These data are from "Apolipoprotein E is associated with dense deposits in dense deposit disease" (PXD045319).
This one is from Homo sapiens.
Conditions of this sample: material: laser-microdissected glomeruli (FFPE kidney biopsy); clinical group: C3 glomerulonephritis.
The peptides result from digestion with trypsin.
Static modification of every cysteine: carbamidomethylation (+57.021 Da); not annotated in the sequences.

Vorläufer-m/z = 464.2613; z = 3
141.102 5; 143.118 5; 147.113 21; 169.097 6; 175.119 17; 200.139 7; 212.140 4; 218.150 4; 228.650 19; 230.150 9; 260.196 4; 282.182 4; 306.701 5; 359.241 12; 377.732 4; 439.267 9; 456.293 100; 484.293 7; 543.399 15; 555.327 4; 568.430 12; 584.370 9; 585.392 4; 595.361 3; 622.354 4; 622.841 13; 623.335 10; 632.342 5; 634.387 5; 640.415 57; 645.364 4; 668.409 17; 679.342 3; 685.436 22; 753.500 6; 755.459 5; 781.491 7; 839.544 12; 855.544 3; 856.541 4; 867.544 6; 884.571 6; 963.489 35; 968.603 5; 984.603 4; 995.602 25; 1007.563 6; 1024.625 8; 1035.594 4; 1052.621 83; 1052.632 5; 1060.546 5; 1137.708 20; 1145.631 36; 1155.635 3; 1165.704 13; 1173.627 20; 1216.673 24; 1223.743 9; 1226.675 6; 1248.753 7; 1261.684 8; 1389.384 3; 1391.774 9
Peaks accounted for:
* 1145.63 = a10
* 963.49 = b8
* 147.11 = y1
* 1173.63 = b10
* 622.84 = b11++
* 200.14 = y2-H2O
* 1060.55 = b9
* 218.15 = y2
* 622.35 = y11++
Best candidate: FAGRNFRNPLAK 90%
Modified residues: none
Theoretical neutral mass: 1389.7630 Da
Share of listed intensity explained: 18%
Cleavages seen: 5 of 11
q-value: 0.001
Source protein: Alpha-enolase (ENO1, P06733)
Protein positions: 423-434
Residues whose order the peaks leave open: A2-N8